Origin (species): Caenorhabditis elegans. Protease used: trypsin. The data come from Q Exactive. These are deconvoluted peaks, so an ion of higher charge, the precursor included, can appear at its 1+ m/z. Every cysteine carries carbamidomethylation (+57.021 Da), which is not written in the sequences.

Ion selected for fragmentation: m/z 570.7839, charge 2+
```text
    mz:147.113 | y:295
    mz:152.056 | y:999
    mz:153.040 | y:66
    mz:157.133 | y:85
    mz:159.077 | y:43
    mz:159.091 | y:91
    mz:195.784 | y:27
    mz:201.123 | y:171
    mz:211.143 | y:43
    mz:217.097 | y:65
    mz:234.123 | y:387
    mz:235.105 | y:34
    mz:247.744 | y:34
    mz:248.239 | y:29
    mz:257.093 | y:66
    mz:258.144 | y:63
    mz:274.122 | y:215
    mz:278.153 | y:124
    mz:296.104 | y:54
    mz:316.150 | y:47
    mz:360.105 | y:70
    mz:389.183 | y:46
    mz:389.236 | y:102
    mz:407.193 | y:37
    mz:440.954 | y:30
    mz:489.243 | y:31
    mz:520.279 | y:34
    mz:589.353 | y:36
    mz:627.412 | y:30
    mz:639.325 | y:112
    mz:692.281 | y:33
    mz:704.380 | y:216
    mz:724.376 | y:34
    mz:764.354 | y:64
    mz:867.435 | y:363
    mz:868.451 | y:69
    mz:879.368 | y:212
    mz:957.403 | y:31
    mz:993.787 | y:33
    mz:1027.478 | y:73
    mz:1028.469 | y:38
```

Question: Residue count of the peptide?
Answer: 9 residues long.

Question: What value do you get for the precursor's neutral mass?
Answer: Mass (neutral) 1139.553 Da, computed as (m/z − 1.00728) × 2.

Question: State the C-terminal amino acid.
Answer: Lysine (K)

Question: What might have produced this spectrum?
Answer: LCYN[Deamidated]SLIEK
Probability correct: 99%

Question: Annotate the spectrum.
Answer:
ion	m/z
y1	147.113
y2-H2O	258.144
b2	274.122
N[Deamidated]SL internal	316.150
y3	389.236
y5	589.353
y6	704.380
y7	867.435
y8	1027.478